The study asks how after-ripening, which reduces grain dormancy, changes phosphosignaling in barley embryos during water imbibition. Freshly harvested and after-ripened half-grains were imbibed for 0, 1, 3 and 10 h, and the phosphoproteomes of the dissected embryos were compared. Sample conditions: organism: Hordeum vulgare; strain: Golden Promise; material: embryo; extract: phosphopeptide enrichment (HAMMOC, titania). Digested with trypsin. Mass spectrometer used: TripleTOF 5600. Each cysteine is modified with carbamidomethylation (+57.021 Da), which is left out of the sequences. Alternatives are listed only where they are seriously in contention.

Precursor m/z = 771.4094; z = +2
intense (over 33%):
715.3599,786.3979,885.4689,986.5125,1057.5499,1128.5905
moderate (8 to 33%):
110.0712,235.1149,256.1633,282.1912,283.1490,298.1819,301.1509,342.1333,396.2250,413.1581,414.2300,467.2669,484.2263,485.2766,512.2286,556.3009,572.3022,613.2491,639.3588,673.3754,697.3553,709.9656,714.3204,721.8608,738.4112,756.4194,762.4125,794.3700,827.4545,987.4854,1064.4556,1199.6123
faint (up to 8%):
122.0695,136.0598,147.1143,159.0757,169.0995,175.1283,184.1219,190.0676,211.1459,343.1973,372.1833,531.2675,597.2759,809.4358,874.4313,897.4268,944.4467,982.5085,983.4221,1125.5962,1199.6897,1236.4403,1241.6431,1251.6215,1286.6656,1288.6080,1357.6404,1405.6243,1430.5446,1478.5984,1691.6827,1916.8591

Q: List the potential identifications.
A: {"LAASAAATVAPEDVAGK": "near certain, 99%"}

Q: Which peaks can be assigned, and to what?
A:
147.1143,y1
159.0757,int AS
256.1633,b3
301.1509,int AASA
343.1973,b4
396.2250,b5-18
414.2300,b5
467.2669,b6-18
485.2766,b6
556.3009,b7
639.3588,b8-18
697.3553,y7-18
715.3599,y7
738.4112,b9-18
756.4194,b9
762.4125,precursor-18^2
786.3979,y8
809.4358,b10-18
827.4545,b10
885.4689,y9
986.5125,y10
1057.5499,y11
1128.5905,y12
1199.6123,y13
1286.6656,y14

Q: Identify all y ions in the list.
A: y1, y7, y8, y9, y10, y11, y12, y13 and y14.

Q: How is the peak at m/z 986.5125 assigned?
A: m/z 986.5125 is y10: the last 10 residues (TVAPEDVAGK), charge 1+.